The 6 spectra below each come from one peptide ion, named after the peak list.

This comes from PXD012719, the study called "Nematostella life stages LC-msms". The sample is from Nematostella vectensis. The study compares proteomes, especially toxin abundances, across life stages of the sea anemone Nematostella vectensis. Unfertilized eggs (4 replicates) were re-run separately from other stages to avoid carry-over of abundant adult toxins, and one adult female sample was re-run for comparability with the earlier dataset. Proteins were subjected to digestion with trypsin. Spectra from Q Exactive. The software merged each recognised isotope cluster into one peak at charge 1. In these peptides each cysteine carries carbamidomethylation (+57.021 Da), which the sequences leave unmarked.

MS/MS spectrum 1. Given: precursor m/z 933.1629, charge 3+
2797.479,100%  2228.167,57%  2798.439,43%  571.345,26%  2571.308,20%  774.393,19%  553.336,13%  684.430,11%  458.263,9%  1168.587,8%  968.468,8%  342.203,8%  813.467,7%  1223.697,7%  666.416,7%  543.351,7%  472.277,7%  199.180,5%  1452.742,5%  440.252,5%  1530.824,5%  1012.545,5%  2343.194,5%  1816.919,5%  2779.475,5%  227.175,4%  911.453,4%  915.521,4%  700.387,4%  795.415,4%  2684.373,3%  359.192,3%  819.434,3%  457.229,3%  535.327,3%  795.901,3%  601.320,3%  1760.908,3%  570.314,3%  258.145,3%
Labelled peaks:
ion	m/z
y8	774.393
y9 +H	911.453
y10 +G	968.468
y12 +SI	1168.587
y16	1452.742
y19 +NIH	1816.919
y23	2228.167
y24 +D	2343.194
y25+++ +L	819.434
y26 +D	2571.308
y27 +L	2684.373
b2 +IL	227.175
b3 +D	342.203
b5 +LD	570.314
b15	1530.824
b18++ +VSI	915.521
b20++ +GH	1012.545
a2	199.180
parent	2797.479
internal AVS	258.145
internal LDLD	457.229
Possible peptides:
1) ILDLDPSKVNIHGGAVSIGHPVGMSGAR [probable]
Formula: C121H201N37O37S | Theoretical neutral mass: 2796.4705 Da | Precursor error: -1.3 ppm | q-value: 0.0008 | Order not shown by the fragments: P6-V9, N10-H12, G13-A15, S17-I18, P21-R28

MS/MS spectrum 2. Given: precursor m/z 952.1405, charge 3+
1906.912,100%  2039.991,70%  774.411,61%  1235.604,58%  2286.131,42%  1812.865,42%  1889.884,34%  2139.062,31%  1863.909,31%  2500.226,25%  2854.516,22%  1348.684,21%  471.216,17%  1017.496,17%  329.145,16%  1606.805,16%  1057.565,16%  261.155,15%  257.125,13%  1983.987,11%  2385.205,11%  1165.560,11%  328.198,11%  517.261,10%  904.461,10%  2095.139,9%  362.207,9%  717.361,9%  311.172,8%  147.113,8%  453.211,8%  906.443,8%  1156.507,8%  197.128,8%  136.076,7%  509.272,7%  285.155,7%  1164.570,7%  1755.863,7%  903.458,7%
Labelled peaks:
ion	m/z
y8	774.411
y9 +E	903.458
y10 +N	1017.496
y11 +F	1164.570
y12 +A	1235.604
y13 +I	1348.684
y18++	906.443
b4	257.125
b6 +VD	471.216
b8 +VF	717.361
y19-H2O	1906.912
b6-H2O	453.211
internal AGGV	285.155
internal GGVD	329.145
Possible peptides:
1) AAGGVDVFVGGIGPDGHIAFNEPGSSLASR [probable]
Formula: C125H192N36O41 | Theoretical neutral mass: 2853.4046 Da | Precursor error: -1.7 ppm | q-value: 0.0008 | Order not shown by the fragments: A1-G4, V5-D6, V7-F8, V9-I12, G13-H17, P23-R30

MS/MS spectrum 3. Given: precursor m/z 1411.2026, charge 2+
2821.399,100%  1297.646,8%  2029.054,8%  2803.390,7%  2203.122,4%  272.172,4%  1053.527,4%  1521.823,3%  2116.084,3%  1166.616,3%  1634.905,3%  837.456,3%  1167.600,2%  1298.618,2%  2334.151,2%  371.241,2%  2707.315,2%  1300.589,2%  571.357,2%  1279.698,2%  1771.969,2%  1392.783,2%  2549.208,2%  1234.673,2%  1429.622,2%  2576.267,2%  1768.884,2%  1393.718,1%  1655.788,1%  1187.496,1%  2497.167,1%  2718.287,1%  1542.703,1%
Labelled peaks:
ion	m/z
y2 +PR	272.172
y3 +V	371.241
y5 +TV	571.357
y7 +HE	837.456
y9 +SE	1053.527
y10 +L	1166.616
y11 +I	1279.698
y12 +L	1392.783
y13 +E	1521.823
y14 +I	1634.905
y15 +H	1771.969
y17 +PC	2029.054
y18 +S	2116.084
y19 +S	2203.122
y20 +M	2334.151
y22++ +PY	1297.646
b10	1187.496
b11 +I	1300.589
b12 +E	1429.622
b13 +L	1542.703
b14 +I	1655.788
b15 +L	1768.884
y22-H2O	2576.267
parent	2821.399
Possible peptides:
1) INPYMSSPCHIELILSEHETVVPR [secure]
Formula: C124H197N33O38S2 | Theoretical neutral mass: 2820.3939 Da | Precursor error: -1.1 ppm | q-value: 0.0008 | Order not shown by the fragments: I1-N2, P3-Y4, P8-C9, S16-E17, H18-E19, T20-V21, P23-R24

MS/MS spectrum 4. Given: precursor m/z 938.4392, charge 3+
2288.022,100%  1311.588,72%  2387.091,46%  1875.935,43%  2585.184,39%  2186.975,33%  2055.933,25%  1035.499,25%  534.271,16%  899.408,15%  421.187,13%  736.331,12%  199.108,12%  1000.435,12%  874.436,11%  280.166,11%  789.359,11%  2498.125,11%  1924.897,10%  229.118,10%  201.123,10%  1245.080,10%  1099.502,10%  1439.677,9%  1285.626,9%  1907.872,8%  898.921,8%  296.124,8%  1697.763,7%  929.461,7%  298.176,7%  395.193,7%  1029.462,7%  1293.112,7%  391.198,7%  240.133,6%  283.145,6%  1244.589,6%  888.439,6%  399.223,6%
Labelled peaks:
ion	m/z
y4	421.187
y5 +I	534.271
y7 +SD	736.331
y9 +TY	1000.435
y10 +V	1099.502
y12 +PD	1311.588
y13 +K	1439.677
y15 +EE	1697.763
y16++ +V	898.921
y17 +Q	1924.897
y18 +M	2055.933
y19 +M	2186.975
y20 +T	2288.022
y21 +V	2387.091
y22++ +T	1244.589
y23 +P	2585.184
y23++	1293.112
b2 +ID	229.118
y17-NH3	1907.872
b23-H2O++	1245.080
a2	201.123
a3	298.176
internal PT	199.108
internal PTVT	399.223
Possible peptides:
1) IDPTVTMMQVEEKPDVTYSDIGGCK [secure]
Formula: C119H193N29O43S3 | Theoretical neutral mass: 2812.2969 Da | Precursor error: -0.4 ppm | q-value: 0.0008 | Order not shown by the fragments: I1-D2, P14-D15, T17-Y18, S19-D20, G22-K25

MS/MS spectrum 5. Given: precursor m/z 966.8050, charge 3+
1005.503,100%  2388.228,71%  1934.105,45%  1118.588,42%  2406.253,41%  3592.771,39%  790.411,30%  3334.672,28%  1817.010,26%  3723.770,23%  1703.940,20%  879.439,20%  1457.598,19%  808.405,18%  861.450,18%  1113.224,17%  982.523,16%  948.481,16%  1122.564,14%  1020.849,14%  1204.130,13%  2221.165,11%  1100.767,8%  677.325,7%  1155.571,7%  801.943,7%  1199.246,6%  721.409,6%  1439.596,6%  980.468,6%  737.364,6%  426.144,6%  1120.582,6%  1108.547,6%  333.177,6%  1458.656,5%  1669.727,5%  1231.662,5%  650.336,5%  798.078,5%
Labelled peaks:
ion	m/z
y3 +EGK	333.177
y6 +CAL	677.325
y7 +L	790.411
y8 +A	861.450
y9 +S	948.481
y10 +G	1005.503
y11 +I	1118.588
y12 +I	1231.662
y14++ +PI	721.409
b13	1457.598
b13-H2O	1439.596
Possible peptides:
1) ELLSEYGYDGDNTPIIIGSALCALEGK [probable]
Formula: C127H200N30O45S | Theoretical neutral mass: 2897.4005 Da | Precursor error: -2.5 ppm | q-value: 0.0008 | Order not shown by the fragments: E1-T13, P14-I15, C22-L24, E25-K27

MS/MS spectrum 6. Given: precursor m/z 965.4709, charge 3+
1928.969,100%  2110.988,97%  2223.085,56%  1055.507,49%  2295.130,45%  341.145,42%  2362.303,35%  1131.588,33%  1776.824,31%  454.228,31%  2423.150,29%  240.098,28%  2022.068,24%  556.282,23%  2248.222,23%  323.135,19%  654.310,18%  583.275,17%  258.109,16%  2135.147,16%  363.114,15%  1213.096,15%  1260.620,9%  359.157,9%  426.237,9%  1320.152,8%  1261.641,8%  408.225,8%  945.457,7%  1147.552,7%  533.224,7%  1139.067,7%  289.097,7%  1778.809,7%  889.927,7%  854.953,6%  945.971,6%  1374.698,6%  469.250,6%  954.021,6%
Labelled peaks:
ion	m/z
y4	469.250
y5 +S	556.282
y10	1131.588
y11 +E	1260.620
y15	1776.824
y16++ +I	945.457
y18++ +GY	1055.507
y19 +I	2223.085
y20++ +A	1147.552
y21 +E	2423.150
b2 +EQ	258.109
b3 +T	359.157
y20-NH3++	1139.067
b2-H2O	240.098
b3-H2O	341.145
b4-H2O	454.228
b5-H2O	583.275
b6-H2O	654.310
internal CQ	289.097
Possible peptides:
1) EQTLEAIGYICQDIEPEHLVSHANK [secure]
Formula: C125H196N34O43S | Theoretical neutral mass: 2893.3916 Da | Precursor error: -0.3 ppm | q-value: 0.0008 | Order not shown by the fragments: E1-Q2, G8-Y9, C11-I14, P16-V20, H22-K25